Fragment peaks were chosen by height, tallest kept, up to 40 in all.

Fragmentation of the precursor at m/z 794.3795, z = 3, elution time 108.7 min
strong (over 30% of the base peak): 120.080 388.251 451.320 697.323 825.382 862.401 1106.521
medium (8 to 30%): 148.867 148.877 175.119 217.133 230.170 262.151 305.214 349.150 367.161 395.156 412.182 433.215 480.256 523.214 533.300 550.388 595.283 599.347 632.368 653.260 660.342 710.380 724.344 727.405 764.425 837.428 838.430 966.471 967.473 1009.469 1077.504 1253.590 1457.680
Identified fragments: 120.080 F immonium; 175.119 y1; 262.151 y2; 305.214 cleaved tag; 433.215 y4; 599.347 b3-H3PO4; 660.342 y6; 697.323 b3; 727.405 b4-H3PO4; 825.382 b4; 862.401 y8; 1009.469 y9; 1106.521 y10; 1253.590 y11; 1457.680 y13
Putative peptide: [TMTpro]-T[Phospho]PNQVGFFPFSDQVGNSR (99%)
Bonds covered: 11 of 17 | Measured neutral mass: 2380.117 Da | Order not shown by the fragments: T1-N3, G6-F7, S11-D12, Q13-V14, G15-N16

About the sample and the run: Sample from Mus musculus. Sample conditions: material: chondrocytes; extract: phosphopeptide enriched (Fe-NTA); fraction: 02. Cleavage enzyme: trypsin. The instrument was Orbitrap Fusion Lumos.